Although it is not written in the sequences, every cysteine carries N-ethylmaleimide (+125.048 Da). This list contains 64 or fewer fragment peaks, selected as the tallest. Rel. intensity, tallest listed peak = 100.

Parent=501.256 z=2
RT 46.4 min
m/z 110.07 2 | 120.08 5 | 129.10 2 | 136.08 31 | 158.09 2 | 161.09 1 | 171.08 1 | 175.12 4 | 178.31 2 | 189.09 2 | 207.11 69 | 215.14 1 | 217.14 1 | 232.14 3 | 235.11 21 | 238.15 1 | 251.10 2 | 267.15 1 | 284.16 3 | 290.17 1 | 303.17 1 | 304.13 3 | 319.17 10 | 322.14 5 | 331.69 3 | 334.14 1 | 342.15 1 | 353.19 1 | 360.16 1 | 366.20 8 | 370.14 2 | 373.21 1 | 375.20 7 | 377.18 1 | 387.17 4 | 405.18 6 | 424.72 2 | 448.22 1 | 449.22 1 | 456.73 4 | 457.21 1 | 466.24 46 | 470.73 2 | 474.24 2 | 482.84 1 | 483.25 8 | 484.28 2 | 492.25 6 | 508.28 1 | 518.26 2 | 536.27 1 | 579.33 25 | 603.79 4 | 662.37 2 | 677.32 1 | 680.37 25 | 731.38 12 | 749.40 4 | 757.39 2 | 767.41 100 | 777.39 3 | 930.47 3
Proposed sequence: AYSTLFSGR
ID confidence: 99%
Runners-up: -
PTMs: none
Molecular formula: C45H68N12O14
Bond coverage: 8 of 8
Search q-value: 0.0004
Precursor neutral mass: 1000.497 Da
Ions assigned:
175.12,y1
232.14,y2
319.17,y3
466.24,y4
579.33,y5
290.17,y5²⁺
680.37,y6
767.41,y7
930.47,y8
235.11,b2
322.14,b3
536.27,b5
158.09,y1-NH3
449.22,y4-NH3
662.37,y6-H2O
331.69,y6-H2O²⁺
749.40,y7-H2O
375.20,y7-H2O²⁺
456.73,y8-H2O²⁺
304.13,b3-H2O
405.18,b4-H2O
518.26,b5-H2O
207.11,a2
508.28,a5
492.25,precursor-H2O²⁺
161.09,int(ST-CO)
171.08,int(ST-H2O)
189.09,int(ST)
215.14,int(TL)
251.10,int(YS)
120.08,imm F
136.08,imm Y

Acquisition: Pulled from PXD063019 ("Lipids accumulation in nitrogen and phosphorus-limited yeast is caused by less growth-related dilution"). The study covers Yarrowia lipolytica and Rhodotorula toruloides. Conditions of this sample: strain: IFO0880; material: cells; method: label-free data-dependent acquisition, Orbitrap Fusion Lumos. For digestion, trypsin was used. Fragmentation mode: HCD.